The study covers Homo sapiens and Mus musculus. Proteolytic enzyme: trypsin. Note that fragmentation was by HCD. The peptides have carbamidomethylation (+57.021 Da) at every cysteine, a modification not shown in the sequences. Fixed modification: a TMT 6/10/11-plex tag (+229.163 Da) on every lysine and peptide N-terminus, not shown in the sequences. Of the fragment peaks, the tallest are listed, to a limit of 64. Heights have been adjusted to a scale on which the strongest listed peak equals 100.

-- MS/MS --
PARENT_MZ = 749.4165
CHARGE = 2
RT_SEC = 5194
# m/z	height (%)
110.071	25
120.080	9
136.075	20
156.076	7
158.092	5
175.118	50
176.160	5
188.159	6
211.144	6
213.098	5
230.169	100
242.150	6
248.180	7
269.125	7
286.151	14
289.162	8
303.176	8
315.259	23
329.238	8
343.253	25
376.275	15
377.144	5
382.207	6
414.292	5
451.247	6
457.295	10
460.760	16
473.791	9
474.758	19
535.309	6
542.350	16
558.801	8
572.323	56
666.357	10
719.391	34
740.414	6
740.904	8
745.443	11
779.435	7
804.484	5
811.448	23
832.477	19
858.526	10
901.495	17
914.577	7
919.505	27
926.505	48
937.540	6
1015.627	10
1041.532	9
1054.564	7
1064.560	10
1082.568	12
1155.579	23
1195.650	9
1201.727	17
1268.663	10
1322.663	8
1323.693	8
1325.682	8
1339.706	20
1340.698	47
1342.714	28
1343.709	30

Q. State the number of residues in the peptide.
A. Length: 10 residues.

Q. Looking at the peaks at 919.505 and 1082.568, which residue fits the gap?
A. The two peaks differ by 163.063; this matches tyrosine (Y), residue mass 163.063.

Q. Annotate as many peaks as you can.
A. 175.12 -> y1 +R, 303.18 -> y2 +Q, 666.36 -> y5 +SYL, 779.44 -> y6 +I, 926.51 -> y7 +F, 1041.53 -> y8 +D, 1155.58 -> y9 +N, 343.25 -> b1 +L, 457.30 -> b2 +N, 572.32 -> b3 +D, 719.39 -> b4 +F, 832.48 -> b5 +I, 919.51 -> b6 +S, 1082.57 -> b7 +Y, 1195.65 -> b8 +L, 158.09 -> y1-NH3, 286.15 -> y2-NH3, 901.50 -> b6-H2O, 1064.56 -> b7-H2O, 315.26 -> a1, 804.48 -> a5, 740.41 -> precursor-H2O++, 740.90 -> precursor-NH3++, 242.15 -> int(LQ), 377.14 -> int(NDF), 120.08 -> imm. F, 136.08 -> imm. Y, 230.17 -> cleaved tag

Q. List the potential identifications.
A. LNDFISYLQR, probability 99%